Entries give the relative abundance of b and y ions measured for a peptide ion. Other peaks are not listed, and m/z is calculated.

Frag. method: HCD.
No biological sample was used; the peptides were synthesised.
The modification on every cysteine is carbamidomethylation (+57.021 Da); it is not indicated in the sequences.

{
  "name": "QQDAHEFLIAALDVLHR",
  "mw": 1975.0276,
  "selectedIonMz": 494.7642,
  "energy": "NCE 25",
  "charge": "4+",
  "mz_values": [156.593, 175.119, 213.135, 257.124, 262.669, 290.627, 298.843, 312.178, 320.182, 336.538, 355.149, 372.151, 374.233, 376.724, 412.243, 425.262, 428.683, 443.188, 447.761, 485.225, 504.303, 511.956, 524.330, 535.635, 541.767, 560.846, 573.977, 577.285, 580.247, 601.313, 612.804, 616.664, 634.380, 639.357, 669.346, 698.901, 709.290, 726.859, 752.441, 823.478, 856.358, 894.516, 969.442, 1007.600, 1082.526, 1153.564, 1224.601],
  "intensity_values": [2, 11, 9, 3, 18, 4, 3, 29, 14, 11, 5, 1, 2, 28, 34, 46, 5, 1, 100, 14, 57, 5, 28, 18, 13, 16, 35, 28, 2, 2, 14, 5, 11, 64, 1, 6, 1, 6, 20, 15, 2, 13, 5, 2, 3, 1, 1],
  "annotation": ["y2 2+", "y1", "y3 2+", "b2", "y4 2+", "b5 2+", "y8 3+", "y2", "y5 2+", "y9 3+", "b6 2+", "b3", "y10 3+", "y6 2+", "y7 2+", "y3", "b7 2+", "b4", "y8 2+", "b8 2+", "y9 2+", "y13 3+", "y4", "y14 3+", "b9 2+", "y10 2+", "y15 3+", "b10 2+", "b5", "b16 3+", "b11 2+", "y16 3+", "y11 2+", "y5", "b12 2+", "y12 2+", "b6", "b13 2+", "y6", "y7", "b7", "y8", "b8", "y9", "b9", "b10", "b11"]
}

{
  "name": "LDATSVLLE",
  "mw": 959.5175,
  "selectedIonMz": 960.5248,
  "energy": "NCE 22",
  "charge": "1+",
  "mz_values": [148.060, 229.118, 261.145, 300.155, 374.229, 473.297, 488.235, 560.329, 587.304, 661.377, 700.388, 732.414, 813.472],
  "intensity_values": [1, 1, 3, 1, 4, 8, 5, 7, 83, 4, 100, 2, 58],
  "annotation": ["y1", "b2", "y2", "b3", "y3", "y4", "b5", "y5", "b6", "y6", "b7", "y7", "b8"]
}

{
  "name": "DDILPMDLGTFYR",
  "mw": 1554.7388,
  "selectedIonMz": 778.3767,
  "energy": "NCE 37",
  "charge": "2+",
  "mz_values": [175.119, 231.061, 338.182, 344.145, 485.251, 550.266, 554.282, 586.298, 606.808, 643.320, 756.404, 871.431, 1002.471, 1099.524, 1212.608, 1325.692],
  "intensity_values": [11, 29, 3, 31, 2, 4, 1, 3, 1, 15, 48, 23, 16, 100, 8, 1],
  "annotation": ["y1", "b2", "y2", "b3", "y3", "y9 2+", "b5", "y4", "y10 2+", "y5", "y6", "y7", "y8", "y9", "y10", "y11"]
}

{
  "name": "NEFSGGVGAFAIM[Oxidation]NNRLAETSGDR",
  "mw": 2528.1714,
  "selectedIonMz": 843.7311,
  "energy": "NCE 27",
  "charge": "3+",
  "mz_values": [175.119, 244.093, 391.161, 478.193, 535.247, 690.320, 691.305, 746.862, 782.381, 855.915, 891.434, 919.944, 933.452, 969.479, 997.973, 997.989, 1026.500, 1070.016, 1143.550],
  "intensity_values": [12, 54, 45, 6, 4, 7, 7, 4, 14, 21, 17, 100, 4, 18, 25, 25, 64, 83, 59],
  "annotation": ["y1", "b2", "b3", "b4", "y5", "y12 2+", "b7", "y13 2+", "y14 2+", "y15 2+", "y16 2+", "y17 2+", "b18 2+", "y18 2+", "b19 2+", "y19 2+", "y20 2+", "y21 2+", "y22 2+"]
}

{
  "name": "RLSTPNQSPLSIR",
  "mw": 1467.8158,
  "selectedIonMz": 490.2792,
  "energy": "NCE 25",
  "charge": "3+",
  "mz_values": [175.119, 270.192, 278.166, 288.203, 293.190, 335.188, 336.706, 357.224, 375.235, 399.217, 442.733, 457.756, 458.272, 488.319, 491.259, 506.283, 585.372, 669.368, 672.404, 797.426, 800.462, 884.458, 914.505],
  "intensity_values": [12, 1, 4, 1, 23, 11, 5, 2, 5, 14, 18, 1, 36, 5, 1, 6, 82, 14, 100, 6, 5, 6, 1],
  "annotation": ["y1", "b2", "b5 2+", "y2", "y5 2+", "b6 2+", "y6 2+", "b3", "y3", "b7 2+", "b8 2+", "y8 2+", "b4", "y4", "b9 2+", "y9 2+", "y5", "b6", "y6", "b7", "y7", "b8", "y8"]
}

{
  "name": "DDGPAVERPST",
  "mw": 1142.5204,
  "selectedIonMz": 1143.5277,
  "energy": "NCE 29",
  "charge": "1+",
  "mz_values": [288.083, 304.150, 385.135, 456.173, 460.251, 555.241, 589.294, 684.284, 688.362, 840.385, 856.452, 913.474, 1024.469, 1028.501],
  "intensity_values": [1, 2, 1, 2, 7, 3, 1, 1, 1, 9, 2, 100, 1, 26],
  "annotation": ["b3", "y3", "b4", "b5", "y4", "b6", "y5", "b7", "y6", "b8", "y8", "y9", "b10", "y10"]
}

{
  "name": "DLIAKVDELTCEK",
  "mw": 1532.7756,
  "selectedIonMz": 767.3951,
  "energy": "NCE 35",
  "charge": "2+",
  "mz_values": [147.113, 229.118, 276.155, 342.202, 413.239, 436.186, 537.234, 541.334, 549.806, 561.279, 596.798, 640.403, 650.318, 653.340, 709.882, 755.430, 779.360, 884.472, 894.387, 993.456, 997.556, 1098.604, 1121.551, 1192.588, 1305.672],
  "intensity_values": [15, 100, 11, 56, 14, 36, 35, 2, 1, 20, 19, 10, 17, 11, 4, 4, 17, 4, 38, 49, 2, 1, 24, 33, 3],
  "annotation": ["y1", "b2", "y2", "b3", "b4", "y3", "y4", "b5", "b10 2+", "y9 2+", "y10 2+", "b6", "y5", "y11 2+", "y12 2+", "b7", "y6", "b8", "y7", "y8", "b9", "b10", "y9", "y10", "y11"]
}

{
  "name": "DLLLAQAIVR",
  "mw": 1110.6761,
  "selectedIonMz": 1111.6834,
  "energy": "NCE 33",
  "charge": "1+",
  "mz_values": [175.119, 229.118, 274.187, 342.202, 387.271, 455.286, 458.309, 526.324, 586.367, 654.382, 657.404, 725.419, 770.488, 838.503, 883.572, 937.572, 996.656],
  "intensity_values": [83, 40, 12, 100, 9, 52, 15, 46, 8, 19, 9, 52, 5, 8, 4, 2, 98],
  "annotation": ["y1", "b2", "y2", "b3", "y3", "b4", "y4", "b5", "y5", "b6", "y6", "b7", "y7", "b8", "y8", "b9", "y9"]
}

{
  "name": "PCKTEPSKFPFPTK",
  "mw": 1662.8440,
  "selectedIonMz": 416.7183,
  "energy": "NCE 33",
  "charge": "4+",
  "mz_values": [147.113, 173.110, 244.120, 248.160, 258.091, 295.171, 308.642, 345.213, 357.168, 359.180, 368.705, 386.186, 391.530, 400.684, 432.753, 440.553, 464.731, 476.269, 487.233, 492.282, 522.938, 524.795, 538.266, 586.792, 589.334, 616.276, 660.326, 713.329, 736.403, 864.498, 928.456, 951.530, 1075.524],
  "intensity_values": [24, 7, 2, 28, 17, 18, 9, 100, 3, 8, 2, 10, 17, 3, 1, 2, 16, 3, 3, 18, 2, 11, 13, 4, 27, 10, 3, 1, 6, 1, 1, 4, 1],
  "annotation": ["y1", "y3 2+", "b4 2+", "y2", "b2", "y5 2+", "b5 2+", "y3", "b6 2+", "b9 3+", "y6 2+", "b3", "b10 3+", "b7 2+", "y7 2+", "b11 3+", "b8 2+", "y8 2+", "b4", "y4", "y13 3+", "y9 2+", "b9 2+", "b10 2+", "y5", "b5", "b11 2+", "b6", "y6", "y7", "b8", "y8", "b9"]
}

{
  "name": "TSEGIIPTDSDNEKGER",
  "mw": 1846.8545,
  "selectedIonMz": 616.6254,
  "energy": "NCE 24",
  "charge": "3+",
  "mz_values": [175.119, 189.087, 318.130, 375.151, 488.235, 575.752, 601.319, 624.279, 680.821, 732.363, 737.363, 765.873, 830.395, 873.911, 934.422, 1247.550],
  "intensity_values": [2, 14, 3, 5, 11, 3, 6, 100, 47, 4, 7, 25, 22, 4, 2, 5],
  "annotation": ["y1", "b2", "b3", "b4", "b5", "y10 2+", "b6", "y11 2+", "y12 2+", "y6", "y13 2+", "y14 2+", "y15 2+", "y16 2+", "y8", "y11"]
}

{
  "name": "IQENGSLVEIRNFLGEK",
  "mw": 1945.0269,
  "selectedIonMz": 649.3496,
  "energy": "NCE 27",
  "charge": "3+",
  "mz_values": [147.113, 242.150, 333.177, 371.193, 488.782, 553.304, 602.838, 659.380, 702.896, 731.407, 788.428, 852.949, 900.468, 916.979],
  "intensity_values": [5, 33, 2, 7, 3, 3, 4, 4, 2, 10, 18, 100, 2, 13],
  "annotation": ["y1", "b2", "y3", "b3", "y8 2+", "y9 2+", "y10 2+", "y11 2+", "y12 2+", "y13 2+", "y14 2+", "y15 2+", "b16 2+", "y16 2+"]
}

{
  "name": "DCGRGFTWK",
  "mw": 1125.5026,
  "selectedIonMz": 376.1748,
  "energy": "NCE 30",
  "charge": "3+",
  "mz_values": [147.113, 217.624, 276.065, 333.192, 397.666, 397.719, 426.230, 434.240, 506.245, 581.308, 638.330, 693.277, 794.325],
  "intensity_values": [53, 3, 6, 28, 1, 7, 100, 26, 23, 1, 7, 3, 1],
  "annotation": ["y1", "y3 2+", "b2", "y2", "b7 2+", "y6 2+", "y7 2+", "y3", "y8 2+", "y4", "y5", "b6", "b7"]
}